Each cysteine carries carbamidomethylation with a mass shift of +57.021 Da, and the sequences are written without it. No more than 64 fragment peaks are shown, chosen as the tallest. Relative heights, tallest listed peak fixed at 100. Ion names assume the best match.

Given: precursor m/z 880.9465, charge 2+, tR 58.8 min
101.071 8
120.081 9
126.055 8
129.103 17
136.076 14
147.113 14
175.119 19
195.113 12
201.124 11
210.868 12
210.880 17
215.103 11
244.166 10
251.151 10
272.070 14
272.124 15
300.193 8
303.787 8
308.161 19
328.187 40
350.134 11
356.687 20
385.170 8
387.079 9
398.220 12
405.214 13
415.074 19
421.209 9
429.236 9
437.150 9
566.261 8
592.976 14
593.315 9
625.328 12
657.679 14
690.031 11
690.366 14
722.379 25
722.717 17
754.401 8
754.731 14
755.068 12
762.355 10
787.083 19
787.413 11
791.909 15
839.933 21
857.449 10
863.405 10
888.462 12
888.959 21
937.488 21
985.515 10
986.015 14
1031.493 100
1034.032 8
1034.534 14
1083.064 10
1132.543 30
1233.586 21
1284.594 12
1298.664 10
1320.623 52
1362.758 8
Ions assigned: 175.12 [y1 +R], 762.36 [y6], 863.41 [y7 +T], 1031.49 [y9 +PA], 1132.54 [y10 +T], 1233.59 [y11 +T], 1320.62 [y12 +S], 215.10 [b2 +VD], 328.19 [b3 +I], 300.19 [a3], 429.24 [int. DIIS], 120.08 [imm. F], 136.08 [imm. Y]
Peptide candidates:
* VDIISTTPATGGFYYR (confidence 0.99)
Mods: none; Calculated mass: 1759.8781 Da; Intensity explained: 33%; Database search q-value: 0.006; Source protein: RING-type E3 ubiquitin transferase (LOC116300724, A0A6P8IFH1); Protein positions: 213-228; Measured neutral mass: 1759.878 Da

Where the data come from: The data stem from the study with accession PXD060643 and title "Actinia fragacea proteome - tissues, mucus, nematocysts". Sample origin: Actinia fragacea. Conditions of this sample: extract: SDT buffer protein extract, trypsin digest. Digestion: trypsin. MS2 spectra: HCD, acquired on Q Exactive HF.